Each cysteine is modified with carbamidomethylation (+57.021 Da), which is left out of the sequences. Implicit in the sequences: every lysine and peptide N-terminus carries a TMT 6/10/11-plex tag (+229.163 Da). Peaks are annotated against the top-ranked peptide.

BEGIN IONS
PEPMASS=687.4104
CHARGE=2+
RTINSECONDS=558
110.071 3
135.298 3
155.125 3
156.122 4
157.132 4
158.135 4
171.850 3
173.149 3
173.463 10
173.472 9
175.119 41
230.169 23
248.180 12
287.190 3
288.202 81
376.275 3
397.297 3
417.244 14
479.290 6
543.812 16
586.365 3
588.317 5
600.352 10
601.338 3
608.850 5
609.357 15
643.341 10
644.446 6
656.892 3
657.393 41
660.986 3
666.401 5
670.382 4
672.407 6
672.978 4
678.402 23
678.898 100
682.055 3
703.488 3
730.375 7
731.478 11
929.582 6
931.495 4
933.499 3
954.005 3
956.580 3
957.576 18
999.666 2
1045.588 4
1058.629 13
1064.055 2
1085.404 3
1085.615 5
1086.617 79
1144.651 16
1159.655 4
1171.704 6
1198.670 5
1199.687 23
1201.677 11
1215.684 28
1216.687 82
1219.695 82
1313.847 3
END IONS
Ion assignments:
m/z 175.119: y1 +R
m/z 288.202: y2 +I
m/z 417.244: y3 +E
m/z 643.341: y5 +PE
m/z 730.375: y6 +S
m/z 287.190: b1 +G
m/z 644.446: b2 +K
m/z 731.478: b3 +S
m/z 957.576: b5 +PE
m/z 479.290: b5^2+
m/z 1086.617: b6 +E
m/z 543.812: b6^2+
m/z 600.352: b7^2+ +I
m/z 703.488: a3
m/z 929.582: a5
m/z 678.402: precursor-H2O^2+
m/z 678.898: precursor-NH3^2+
m/z 230.169: whole tag
Ranking:
1. GKSPEEIR (prob. 0.99)
Molecular formula: C54[13C]8H106N14[15N]2O18; Precursor error: -1.3 ppm; Intensity explained: 50%; Cleavages seen: 6 of 7; Residues whose order the peaks leave open: P4-E5

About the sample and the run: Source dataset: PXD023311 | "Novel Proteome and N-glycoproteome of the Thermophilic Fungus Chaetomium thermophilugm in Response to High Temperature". Origin (species): Thermochaetoides thermophila. Conditions of this sample: strain: CGMCC 3.17990; material: mycelium; medium: CCM medium; time: 3 days growth; temperature: 30, 50 and 55 °C mixed in one TMT set; fraction: 16. Enzyme: trypsin. MS/MS on Q Exactive Plus, fragmentation by HCD.